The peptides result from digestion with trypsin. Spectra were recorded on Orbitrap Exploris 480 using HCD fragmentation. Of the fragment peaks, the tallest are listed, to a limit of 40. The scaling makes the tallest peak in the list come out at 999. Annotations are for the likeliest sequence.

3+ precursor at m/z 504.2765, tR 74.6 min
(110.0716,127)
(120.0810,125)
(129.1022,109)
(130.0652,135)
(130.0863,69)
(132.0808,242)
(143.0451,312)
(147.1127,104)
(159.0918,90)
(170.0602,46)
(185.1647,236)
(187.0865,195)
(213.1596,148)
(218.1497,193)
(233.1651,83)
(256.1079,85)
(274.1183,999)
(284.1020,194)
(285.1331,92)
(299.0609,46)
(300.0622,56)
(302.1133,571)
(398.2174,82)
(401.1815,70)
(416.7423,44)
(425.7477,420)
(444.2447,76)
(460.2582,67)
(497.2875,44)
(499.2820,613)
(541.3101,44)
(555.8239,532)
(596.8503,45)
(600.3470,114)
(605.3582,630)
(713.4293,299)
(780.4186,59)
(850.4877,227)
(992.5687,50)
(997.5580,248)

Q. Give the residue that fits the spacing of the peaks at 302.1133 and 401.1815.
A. Here the gap is 99.0682, a match for valine (V) with its residue mass of 99.0684.

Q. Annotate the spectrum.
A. 274.1183 [a2]; 605.3582 [y10 2+]; 499.2820 [y8 2+]; 302.1133 [b2]; 555.8239 [y9 2+]; 425.7477 [y7 2+]; 713.4293 [y6]; 997.5580 [y8]; 185.1647 [int. VI-CO]; 850.4877 [y7]; 284.1020 [b2-H2O]; 218.1497 [y2]; 213.1596 [int. VI]; 110.0716 [imm H]; 120.0810 [imm F]; 600.3470 [y5]; 129.1022 [y1-H2O]; 147.1127 [y1]; 285.1331 [int. FH]; 159.0918 [imm W]; 398.2174 [int. IFH]; 444.2447 [y4]; 401.1815 [b3]; 130.0863 [y1-NH3]; 596.8503 [y10-NH3 2+]; 497.2875 [int. VIFH]; 416.7423 [y7-H2O 2+]

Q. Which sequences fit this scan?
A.
  DWVIFHLRPEAK | very strong, 99%

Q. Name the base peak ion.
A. The signal at m/z 274.1183 is annotated a2: the first 2 residues (DW), charge 1+, minus CO.

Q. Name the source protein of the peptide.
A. Extracellular solute-binding protein, family 5 (Pden_1807, A1B310), residues 168 to 179.